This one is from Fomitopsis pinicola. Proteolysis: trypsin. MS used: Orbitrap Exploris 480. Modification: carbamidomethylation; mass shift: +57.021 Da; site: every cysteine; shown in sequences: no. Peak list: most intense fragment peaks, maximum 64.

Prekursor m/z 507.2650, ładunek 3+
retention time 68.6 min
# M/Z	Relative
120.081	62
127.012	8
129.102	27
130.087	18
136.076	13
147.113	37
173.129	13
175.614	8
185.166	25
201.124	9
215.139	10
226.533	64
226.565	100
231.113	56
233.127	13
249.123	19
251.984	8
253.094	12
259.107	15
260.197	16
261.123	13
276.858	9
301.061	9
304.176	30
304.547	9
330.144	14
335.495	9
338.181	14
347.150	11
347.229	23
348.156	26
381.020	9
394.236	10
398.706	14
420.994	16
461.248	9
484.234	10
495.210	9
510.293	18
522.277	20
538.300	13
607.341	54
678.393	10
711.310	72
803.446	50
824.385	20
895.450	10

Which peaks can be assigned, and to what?
147.11 [y1]; 260.20 [y2]; 347.23 [y3]; 510.29 [y4]; 607.34 [y5]; 304.18 [y5^2]; 522.28 [y9^2]; 129.10 [y1-H2O]; 130.09 [y1-NH3]; 259.11 [b2-H2O]; 711.31 [b6-H2O]; 824.39 [b7-H2O]; 249.12 [a2]; 173.13 [int SL-CO]; 201.12 [int SL]; 233.13 [int PY-CO]; 253.09 [int HD]; 261.12 [int PY]; 330.14 [int PYS-H2O]; 338.18 [int SLH]; 348.16 [int PYS]; 120.08 [Imm-F]; 136.08 [Imm-Y]

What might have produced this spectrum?
EFSLHDIAPYSIK
Match confidence: 0.99

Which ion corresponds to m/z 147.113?
The ion y1 gives the peak at m/z 147.113; it corresponds to the last residue (K), charge 1+.

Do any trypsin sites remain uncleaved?
Missed cleavages: none.

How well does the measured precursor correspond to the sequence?
The theoretical value, m/z 507.2646, yields a relative error of +0.9 ppm.